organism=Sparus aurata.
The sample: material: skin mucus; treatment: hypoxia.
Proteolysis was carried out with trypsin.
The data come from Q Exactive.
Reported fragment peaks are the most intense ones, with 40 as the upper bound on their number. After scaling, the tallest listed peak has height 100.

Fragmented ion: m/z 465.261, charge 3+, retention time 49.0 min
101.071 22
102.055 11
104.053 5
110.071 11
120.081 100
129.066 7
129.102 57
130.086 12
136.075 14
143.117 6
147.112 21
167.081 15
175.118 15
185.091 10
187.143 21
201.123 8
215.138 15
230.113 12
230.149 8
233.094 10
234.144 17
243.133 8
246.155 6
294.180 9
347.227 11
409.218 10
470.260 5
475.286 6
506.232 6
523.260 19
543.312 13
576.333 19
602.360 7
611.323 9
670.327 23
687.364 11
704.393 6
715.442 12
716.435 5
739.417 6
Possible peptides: {"TKIEAFQTQISK": 0.99}
PTMs: none
Calculated mass: 1392.7613 Da
Matched intensity: 53%
Backbone bonds with an ion: 8 of 11
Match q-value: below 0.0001
Protein: Proteasome activator complex subunit 1 (PSME1, A0A671VJV3)
Precursor neutral mass: 1392.761 Da
Assigned peaks: 147.112 [y1], 234.144 [y2], 347.227 [y3], 475.286 [y4], 576.333 [y5], 704.393 [y6], 230.149 [b2], 543.312 [b5], 129.102 [y1-18], 130.086 [y1-17], 687.364 [y6-17], 101.071 [immonium Q], 102.055 [immonium E], 120.081 [immonium F]